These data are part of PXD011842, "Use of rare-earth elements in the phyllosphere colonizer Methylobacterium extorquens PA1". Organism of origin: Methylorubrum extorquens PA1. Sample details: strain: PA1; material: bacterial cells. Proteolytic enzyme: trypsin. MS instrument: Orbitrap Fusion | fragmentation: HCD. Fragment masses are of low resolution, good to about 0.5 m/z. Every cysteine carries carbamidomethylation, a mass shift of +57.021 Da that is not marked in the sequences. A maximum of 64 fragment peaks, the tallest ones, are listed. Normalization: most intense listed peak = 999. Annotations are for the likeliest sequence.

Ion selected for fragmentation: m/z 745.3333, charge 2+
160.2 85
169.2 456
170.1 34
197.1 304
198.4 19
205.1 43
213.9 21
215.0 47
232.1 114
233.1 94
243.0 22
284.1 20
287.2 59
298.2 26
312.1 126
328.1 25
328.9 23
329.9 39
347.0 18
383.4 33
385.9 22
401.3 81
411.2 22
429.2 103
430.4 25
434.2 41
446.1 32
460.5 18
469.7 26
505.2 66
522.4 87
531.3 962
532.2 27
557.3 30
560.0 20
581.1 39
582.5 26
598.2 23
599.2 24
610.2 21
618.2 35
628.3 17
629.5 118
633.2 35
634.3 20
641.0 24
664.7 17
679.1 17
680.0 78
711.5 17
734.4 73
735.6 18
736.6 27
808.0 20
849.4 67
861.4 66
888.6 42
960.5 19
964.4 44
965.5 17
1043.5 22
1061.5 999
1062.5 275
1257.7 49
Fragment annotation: 1061.5 [y(10)] | 531.3 [y(10)++] | 1062.5 [y(10) iso1] | 312.1 [b(3)-H2O] | 629.5 [y(12)++] | 232.1 [y(2)] | 429.2 [b(4)] | 233.1 [b(2)] | 522.4 [y(10)-H2O++] | 401.3 [a(4)] | 680.0 [y(13)++] | 734.4 [y(7)] | 849.4 [y(8)] | 505.2 [y(5)] | 1257.7 [y(12)] | 964.4 [y(9)] | 205.1 [a(2)] | 434.2 [y(4)] | 633.2 [y(6)] | 411.2 [b(4)-H2O] | 1043.5 [y(10)-H2O] | 965.5 [y(9) iso1]
Hits:
1. MTPVPDDTQASDGR, 99%
Modified residues: none
Error: +0.4 ppm
Matched intensity: 65%
Backbone bonds with an ion: 10 of 13
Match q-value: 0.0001
Observed mass: 1488.652 Da